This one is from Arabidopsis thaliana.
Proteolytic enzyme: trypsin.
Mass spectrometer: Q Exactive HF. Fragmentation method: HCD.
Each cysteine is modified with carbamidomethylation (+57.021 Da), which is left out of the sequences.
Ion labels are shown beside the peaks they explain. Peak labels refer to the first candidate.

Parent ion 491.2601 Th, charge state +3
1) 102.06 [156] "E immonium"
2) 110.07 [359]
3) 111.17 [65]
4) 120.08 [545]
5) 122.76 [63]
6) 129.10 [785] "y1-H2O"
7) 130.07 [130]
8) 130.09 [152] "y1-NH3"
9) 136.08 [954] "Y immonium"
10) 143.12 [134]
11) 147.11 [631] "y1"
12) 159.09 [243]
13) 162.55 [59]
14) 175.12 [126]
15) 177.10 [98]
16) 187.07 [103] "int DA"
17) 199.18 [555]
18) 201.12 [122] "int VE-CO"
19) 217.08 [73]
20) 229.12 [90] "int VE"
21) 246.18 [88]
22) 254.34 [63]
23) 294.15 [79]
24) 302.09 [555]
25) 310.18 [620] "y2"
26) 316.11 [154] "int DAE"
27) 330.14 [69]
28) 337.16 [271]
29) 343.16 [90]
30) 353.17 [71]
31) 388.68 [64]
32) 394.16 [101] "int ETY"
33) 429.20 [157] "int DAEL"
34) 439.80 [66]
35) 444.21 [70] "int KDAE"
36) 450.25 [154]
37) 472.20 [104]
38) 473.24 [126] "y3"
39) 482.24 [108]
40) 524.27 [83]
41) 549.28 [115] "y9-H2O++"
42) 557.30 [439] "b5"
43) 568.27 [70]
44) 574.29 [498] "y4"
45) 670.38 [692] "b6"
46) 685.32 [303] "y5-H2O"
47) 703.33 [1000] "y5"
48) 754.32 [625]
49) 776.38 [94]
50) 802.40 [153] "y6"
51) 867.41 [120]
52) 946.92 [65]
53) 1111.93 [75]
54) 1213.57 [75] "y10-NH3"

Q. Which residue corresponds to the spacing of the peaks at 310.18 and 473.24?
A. The residue mass of tyrosine (Y) is 163.06, which matches the gap of 163.06.

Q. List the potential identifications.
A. LKDAELVETYYK
P(correct): 99%

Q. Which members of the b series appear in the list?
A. b5 and b6.